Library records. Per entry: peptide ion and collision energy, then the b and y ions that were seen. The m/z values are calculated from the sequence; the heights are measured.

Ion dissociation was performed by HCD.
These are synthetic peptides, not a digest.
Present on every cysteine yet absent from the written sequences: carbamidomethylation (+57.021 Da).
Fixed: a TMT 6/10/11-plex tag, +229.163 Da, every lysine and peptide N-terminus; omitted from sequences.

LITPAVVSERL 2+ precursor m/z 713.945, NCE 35
132.102 ... 1 "y1+";
288.203 ... 26 "y2+";
343.254 ... 100 "b1+";
417.246 ... 2 "y3+";
435.756 ... 1 "y8++";
456.338 ... 62 "b2+";
504.278 ... 5 "y4+";
557.386 ... 54 "b3+";
603.346 ... 5 "y5+";
648.398 ... 24 "b10++";
702.414 ... 5 "y6+";
725.476 ... 36 "b5+";
773.452 ... 3 "y7+";
824.544 ... 36 "b6+";
870.504 ... 53 "y8+";
923.613 ... 16 "b7+";
971.552 ... 53 "y9+";
1010.645 ... 6 "b8+";
1084.636 ... 55 "y10+";
1139.687 ... 6 "b9+"

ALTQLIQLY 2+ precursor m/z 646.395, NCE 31
182.081 ... 11 "y1+";
295.165 ... 10 "y2+";
301.207 ... 1 "b1+";
414.291 ... 4 "b2+";
423.224 ... 2 "y3+";
515.339 ... 5 "b3+";
643.398 ... 59 "b4+";
756.482 ... 100 "b5+";
869.566 ... 45 "b6+";
997.624 ... 28 "b7+"

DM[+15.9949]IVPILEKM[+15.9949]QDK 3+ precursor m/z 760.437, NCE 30
345.197 ... 48 "b1+";
376.276 ... 100 "y1+";
491.303 ... 11 "y2+";
492.233 ... 10 "b2+";
562.331 ... 19 "y5++";
605.317 ... 18 "b3+";
619.361 ... 11 "y3+";
626.852 ... 4 "y6++";
683.394 ... 6 "y7++";
704.385 ... 37 "b4+";
757.457 ... 21 "b9++";
766.397 ... 6 "y4+";
788.463 ... 30 "y9++";
837.997 ... 7 "y10++";
894.539 ... 3 "y11++";
914.522 ... 3 "b6+";
952.517 ... 10 "b12++";
968.057 ... 4 "y12++"

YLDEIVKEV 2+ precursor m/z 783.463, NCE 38
393.234 ... 77 "b1+";
506.318 ... 29 "b2+";
604.387 ... 56 "y3+";
621.345 ... 100 "b3+";
660.402 ... 44 "b7++";
703.455 ... 45 "y4+";
724.924 ... 43 "b8++";
750.387 ... 77 "b4+";
816.539 ... 24 "y5+";
863.471 ... 64 "b5+";
945.582 ... 47 "y6+";
962.540 ... 45 "b6+";
1060.609 ... 25 "y7+";
1173.693 ... 25 "y8+"

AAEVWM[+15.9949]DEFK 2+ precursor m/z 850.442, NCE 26
301.207 ... 39 "b1+";
372.244 ... 35 "b2+";
376.276 ... 46 "y1+";
501.287 ... 91 "b3+";
523.344 ... 41 "y2+";
600.355 ... 92 "b4+";
652.387 ... 100 "y3+";
767.414 ... 28 "y4+";
786.435 ... 40 "b5+";
914.449 ... 19 "y5+";
933.470 ... 11 "b6+";
1048.497 ... 56 "b7+";
1100.528 ... 44 "y6+";
1177.540 ... 21 "b8+";
1199.597 ... 30 "y7+";
1324.608 ... 16 "b9+";
1328.639 ... 15 "y8+";
1399.677 ... 19 "y9+"